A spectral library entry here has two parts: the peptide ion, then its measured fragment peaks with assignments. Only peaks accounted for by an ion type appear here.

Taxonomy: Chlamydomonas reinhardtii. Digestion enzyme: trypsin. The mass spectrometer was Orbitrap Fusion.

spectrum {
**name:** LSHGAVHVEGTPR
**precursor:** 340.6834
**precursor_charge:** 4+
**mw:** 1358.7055
175.12|1.000 (y1)
110.07|0.620 (immonium H)
559.28|0.459 (y5)
272.17|0.357 (y2)
658.35|0.279 (y6)
351.69|0.259 (b7++)
430.24|0.232 (y4)
255.14|0.215 (y2-NH3)
365.19|0.202 (internal HGAV)
387.20|0.178 (y11+++)
158.09|0.161 (y1-NH3)
511.77|0.153 (y10++)
201.12|0.145 (b2)
398.21|0.142 (y7++)
541.27|0.136 (y5-H2O)
353.16|0.132 (internal SHGA)
795.41|0.101 (y7)
565.31|0.093 (b6)
412.23|0.083 (y4-H2O)
282.12|0.065 (internal SHG)
466.24|0.064 (b5)
702.37|0.060 (b7)
}
Certainty: very high